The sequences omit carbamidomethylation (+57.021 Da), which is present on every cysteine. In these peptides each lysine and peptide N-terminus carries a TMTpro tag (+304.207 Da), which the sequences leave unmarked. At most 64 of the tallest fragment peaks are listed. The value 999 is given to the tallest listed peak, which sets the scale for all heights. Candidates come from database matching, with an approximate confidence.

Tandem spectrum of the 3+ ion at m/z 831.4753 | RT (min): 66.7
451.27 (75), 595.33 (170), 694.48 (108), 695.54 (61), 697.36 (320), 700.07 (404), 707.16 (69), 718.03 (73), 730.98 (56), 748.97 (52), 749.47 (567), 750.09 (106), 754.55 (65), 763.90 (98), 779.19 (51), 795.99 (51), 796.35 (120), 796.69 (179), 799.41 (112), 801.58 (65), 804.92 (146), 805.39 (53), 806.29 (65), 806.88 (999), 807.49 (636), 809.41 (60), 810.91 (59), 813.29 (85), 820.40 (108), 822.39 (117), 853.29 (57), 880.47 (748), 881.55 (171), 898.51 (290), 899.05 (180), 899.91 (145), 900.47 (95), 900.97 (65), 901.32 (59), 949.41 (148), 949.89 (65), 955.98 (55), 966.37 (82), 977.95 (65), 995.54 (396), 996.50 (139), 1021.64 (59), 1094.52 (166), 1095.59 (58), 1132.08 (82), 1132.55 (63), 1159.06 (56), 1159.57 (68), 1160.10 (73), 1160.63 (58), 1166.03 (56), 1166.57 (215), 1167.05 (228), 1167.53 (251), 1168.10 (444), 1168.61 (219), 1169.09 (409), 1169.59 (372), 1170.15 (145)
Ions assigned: 451.27 y1 +K, 595.33 y3 +GS, 694.48 y4 +V, 880.47 y6 +GE, 995.54 y7 +D, 1094.52 y8 +V, 763.90 y9^2 +K, 820.40 y10^2 +L, 898.51 y12^2 +GV, 955.98 y13^2 +D, 697.36 b3 +NYD, 853.29 b5 +GV, 966.37 b6 +L, 700.07 b7^2 +K, 749.47 b8^2 +V, 806.88 b9^2 +D, 900.47 b11^2 +GE, 977.95 b13^2 +VG, 1021.64 b14^2 +S, 805.39 y5-H2O, 949.41 b12^2 or b6-NH3, 695.54 y4 13C, 881.55 y6 13C, 996.50 y7 13C, 1095.59 y8 13C
Assignment: NYDGVLKVDGEVGSK
Estimated probability: 0.99
Competing matches: none
Precursor error: -2.5 ppm
Share of listed intensity explained: 50%
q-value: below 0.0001
Observed mass: 2491.404 Da
Residues the ladder does not order: N1-Y2, G4-V5, G10-E11

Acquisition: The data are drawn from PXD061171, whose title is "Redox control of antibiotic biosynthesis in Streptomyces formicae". Species sampled: Streptomyces formicae. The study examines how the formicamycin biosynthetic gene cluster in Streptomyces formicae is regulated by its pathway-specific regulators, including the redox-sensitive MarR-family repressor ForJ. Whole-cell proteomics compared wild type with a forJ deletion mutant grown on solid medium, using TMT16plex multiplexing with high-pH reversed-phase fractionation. The sample: material: whole-cell biomass; medium: SFM agar; time: 5 days growth. Enzyme: trypsin. Recorded with CID fragmentation (instrument: Orbitrap Eclipse). Fragments were measured at unit resolution, so match them within 0.5 m/z.